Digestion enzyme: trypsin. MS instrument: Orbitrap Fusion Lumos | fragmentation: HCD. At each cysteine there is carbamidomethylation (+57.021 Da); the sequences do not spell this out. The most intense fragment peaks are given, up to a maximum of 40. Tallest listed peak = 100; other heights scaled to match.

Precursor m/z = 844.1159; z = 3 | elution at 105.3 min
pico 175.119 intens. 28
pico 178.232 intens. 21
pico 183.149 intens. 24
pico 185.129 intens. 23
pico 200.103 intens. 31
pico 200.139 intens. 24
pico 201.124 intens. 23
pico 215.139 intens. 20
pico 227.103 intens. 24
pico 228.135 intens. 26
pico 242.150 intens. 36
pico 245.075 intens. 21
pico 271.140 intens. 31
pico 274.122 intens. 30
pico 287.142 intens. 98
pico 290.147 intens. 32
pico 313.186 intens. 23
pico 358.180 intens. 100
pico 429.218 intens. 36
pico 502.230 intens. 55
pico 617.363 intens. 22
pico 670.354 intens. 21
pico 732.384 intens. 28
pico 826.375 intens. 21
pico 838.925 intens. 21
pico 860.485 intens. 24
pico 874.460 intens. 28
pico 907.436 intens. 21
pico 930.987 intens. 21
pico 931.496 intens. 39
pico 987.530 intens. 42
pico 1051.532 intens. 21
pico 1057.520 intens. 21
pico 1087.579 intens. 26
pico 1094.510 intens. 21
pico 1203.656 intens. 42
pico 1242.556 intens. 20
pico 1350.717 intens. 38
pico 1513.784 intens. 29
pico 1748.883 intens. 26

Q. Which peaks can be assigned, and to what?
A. 185.129 is internal-IA, 200.103 is internal-AQ, 200.139 is internal-QV-CO, 228.135 is internal-QV, 242.150 is internal-QL, 271.140 is internal-AAQ, 287.142 is b2, 313.186 is internal-AQL, 358.180 is b3, 429.218 is b4, 617.363 is y5, 670.354 is b6, 732.384 is y6, 838.925 is y13^2, 860.485 is y7, 874.460 is y14^2, 930.987 is y15^2, 931.496 is y15^2 isotope, 987.530 is y16^2, 1203.656 is y10, 1350.717 is y11, 1513.784 is y12

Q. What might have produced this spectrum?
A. (+42.01)-MIAAQLLAYYFTELKDDQVKK
Confidence: high, 99%
Other contenders: none

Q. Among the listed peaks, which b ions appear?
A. b2, b3, b4 and b6.